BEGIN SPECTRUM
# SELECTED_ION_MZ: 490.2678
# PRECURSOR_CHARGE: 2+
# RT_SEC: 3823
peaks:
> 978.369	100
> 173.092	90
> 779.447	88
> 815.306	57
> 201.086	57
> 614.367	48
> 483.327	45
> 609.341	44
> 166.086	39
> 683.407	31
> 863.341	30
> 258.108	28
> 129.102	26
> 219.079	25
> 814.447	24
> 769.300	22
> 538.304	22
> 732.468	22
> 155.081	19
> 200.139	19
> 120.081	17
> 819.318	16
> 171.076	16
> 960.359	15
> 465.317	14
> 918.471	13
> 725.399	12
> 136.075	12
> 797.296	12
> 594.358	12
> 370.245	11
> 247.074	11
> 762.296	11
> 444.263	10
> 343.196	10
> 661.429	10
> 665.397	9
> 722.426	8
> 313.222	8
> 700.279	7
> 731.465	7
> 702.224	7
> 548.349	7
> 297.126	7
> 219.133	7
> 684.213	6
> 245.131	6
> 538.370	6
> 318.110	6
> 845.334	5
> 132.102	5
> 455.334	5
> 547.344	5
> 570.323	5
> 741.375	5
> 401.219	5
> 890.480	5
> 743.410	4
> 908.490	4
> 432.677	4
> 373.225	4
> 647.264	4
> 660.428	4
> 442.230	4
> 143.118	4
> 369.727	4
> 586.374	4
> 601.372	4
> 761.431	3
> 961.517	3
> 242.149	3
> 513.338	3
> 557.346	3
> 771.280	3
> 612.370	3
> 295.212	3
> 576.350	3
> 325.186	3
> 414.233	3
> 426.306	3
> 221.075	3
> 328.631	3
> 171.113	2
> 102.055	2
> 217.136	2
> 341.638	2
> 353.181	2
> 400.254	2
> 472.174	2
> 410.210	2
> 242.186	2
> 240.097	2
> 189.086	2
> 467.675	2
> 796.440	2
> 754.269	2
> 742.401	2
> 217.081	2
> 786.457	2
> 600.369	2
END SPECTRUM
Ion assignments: y1 +F 166.09, y2 +M 297.13, y3 +L 410.21, y4 +K 538.30, y5 +A 609.34, y6 +L 722.43, y7 +G 779.45, y8 +E 908.49, b2 +AE 201.09, b3 +G 258.11, b5 +LA 442.23, b6 +K 570.32, b7 +L 683.41, b8 +M 814.45, y8-H2O 890.48, b3-H2O 240.10, b4-H2O 353.18, b7-H2O 665.40, b8-H2O 796.44, a2 173.09, a5 414.23, a8 786.46, int(GLA) 242.15, int(LAK) 313.22, int(GLAK) 370.25, int(KLM) 373.23, int(LAKL) 426.31, int(AKLM) 444.26, imm E 102.06, imm F 120.08
Ranked matches: {"AEGLAKLMF": 0.99}
PTMs: none; Theoretical neutral mass: 978.5208 Da; Precursor mass error: +0.2 ppm; Share of listed intensity explained: 42%; Bonds covered: 8 of 8; Protein: Condensin complex subunit 3 (NCAPG, Q9BPX3); Position in protein: 712-720; Species: Homo sapiens; Order not fixed by the main ion series: none
Probable co-eluting peptide: DMALKSLSL (2+, m/z 489.27): y1 132.10, y2 219.13, b2 247.07, b3 318.11, y5 547.34, y6 660.43, y7 731.47

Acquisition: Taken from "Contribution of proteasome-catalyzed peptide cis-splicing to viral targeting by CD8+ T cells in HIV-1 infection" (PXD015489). Source organism: Homo sapiens. There was no protease digestion in this experiment. The mass spectrometer was Orbitrap Fusion Lumos.